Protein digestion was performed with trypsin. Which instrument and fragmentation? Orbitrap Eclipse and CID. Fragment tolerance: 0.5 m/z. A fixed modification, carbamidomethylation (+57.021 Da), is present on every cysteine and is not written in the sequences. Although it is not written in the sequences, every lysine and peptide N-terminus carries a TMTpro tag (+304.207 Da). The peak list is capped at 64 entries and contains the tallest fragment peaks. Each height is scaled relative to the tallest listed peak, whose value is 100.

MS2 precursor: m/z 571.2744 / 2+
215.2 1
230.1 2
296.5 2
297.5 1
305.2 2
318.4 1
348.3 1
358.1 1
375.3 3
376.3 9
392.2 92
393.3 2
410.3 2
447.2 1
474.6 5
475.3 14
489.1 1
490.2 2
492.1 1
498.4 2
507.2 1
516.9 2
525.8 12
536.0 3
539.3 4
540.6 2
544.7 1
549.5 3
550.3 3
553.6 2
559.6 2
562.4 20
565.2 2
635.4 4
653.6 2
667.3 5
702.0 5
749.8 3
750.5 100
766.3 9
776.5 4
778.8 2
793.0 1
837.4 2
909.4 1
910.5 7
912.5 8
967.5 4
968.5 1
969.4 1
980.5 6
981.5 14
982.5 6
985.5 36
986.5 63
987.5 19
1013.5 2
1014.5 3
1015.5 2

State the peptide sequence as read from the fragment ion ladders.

The precursor, m/z 571.2744 with charge state 2+, has neutral mass 1140.534 Da.

From the C-terminus, the y series, with water plus one proton (19.018) as its origin:
y? 392.2: +373.2 = an unread stretch
y? 667.3: +275.1 = a gap that may be C(+57.02) + D, or F + Q, or M(+15.99) + Q (this step gives no order)
y? 766.3: +99.0 = V
From the last y ion to the whole peptide (MH+): 375.2 = A with the terminal +304.21

b series from the N-terminal end, starting value H+ (1.007):
b1 376.3: +375.3 = A with the terminal +304.21
b2 475.3: +99.0 = V
b3 635.4: +160.1 = C(+57.02)
b4 750.5: +115.1 = D
b5 910.5: +160.0 = C(+57.02)
b6 967.5: +57.0 = G
Remainder from the last b ion to MH+ minus water: 156.0 = R

It matches AVCDCGR, which is 1140.534 Da by calculation.

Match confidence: near certain, 99%
Peaks accounted for: 376.3 [b1] | 392.2 [y3] | 393.3 [y3 13C] | 475.3 [b2] | 562.4 [parent-H2O++] | 635.4 [b3] | 667.3 [y5] | 750.5 [b4] | 766.3 [y6] | 910.5 [b5] | 967.5 [b6] | 968.5 [b6 13C]